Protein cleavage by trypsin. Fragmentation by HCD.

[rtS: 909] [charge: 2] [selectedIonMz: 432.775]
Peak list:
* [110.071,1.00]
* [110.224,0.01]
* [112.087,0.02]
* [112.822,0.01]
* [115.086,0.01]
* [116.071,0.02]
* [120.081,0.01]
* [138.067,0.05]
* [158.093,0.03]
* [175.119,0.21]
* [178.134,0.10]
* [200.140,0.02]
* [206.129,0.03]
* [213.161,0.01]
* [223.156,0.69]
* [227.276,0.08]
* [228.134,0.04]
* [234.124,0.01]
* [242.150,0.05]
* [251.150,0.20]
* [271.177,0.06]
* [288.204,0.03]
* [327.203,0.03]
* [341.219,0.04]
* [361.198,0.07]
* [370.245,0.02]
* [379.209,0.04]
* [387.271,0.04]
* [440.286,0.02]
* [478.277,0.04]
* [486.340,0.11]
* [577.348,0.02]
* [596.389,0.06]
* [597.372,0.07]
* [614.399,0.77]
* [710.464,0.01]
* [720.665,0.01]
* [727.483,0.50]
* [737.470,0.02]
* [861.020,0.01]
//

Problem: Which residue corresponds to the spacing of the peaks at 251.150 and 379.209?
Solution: For a gap of 128.059, the match is glutamine (Q), with residue mass 128.059.

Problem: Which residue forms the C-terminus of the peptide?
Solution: Arginine, R.

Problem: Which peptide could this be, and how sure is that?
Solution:
1. HIQVVLR - 99%

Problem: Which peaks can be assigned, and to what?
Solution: 110.071 (immonium H); 112.087 (immonium R-NH3); 158.093 (y1-NH3+); 175.119 (y1+); 200.140 (int. QV-CO); 213.161 (int. VL); 223.156 (a2+); 228.134 (int. QV); 242.150 (int. IQ); 251.150 (b2+); 271.177 (y2-NH3+); 288.204 (y2+); 327.203 (int. QVV); 341.219 (int. IQV); 361.198 (b3-H2O+); 370.245 (y3-NH3+); 379.209 (b3+); 387.271 (y3+); 440.286 (int. IQVV); 478.277 (b4+); 486.340 (y4+); 577.348 (b5+); 597.372 (y5-NH3+); 614.399 (y5+); 727.483 (y6+)

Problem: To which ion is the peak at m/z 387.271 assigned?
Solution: Peak at m/z 387.271, assigned y3+: the last 3 residues (VLR), charge 1+.

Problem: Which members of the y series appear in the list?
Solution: y1, y2, y3, y4, y5 and y6.

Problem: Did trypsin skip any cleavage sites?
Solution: Count: 0.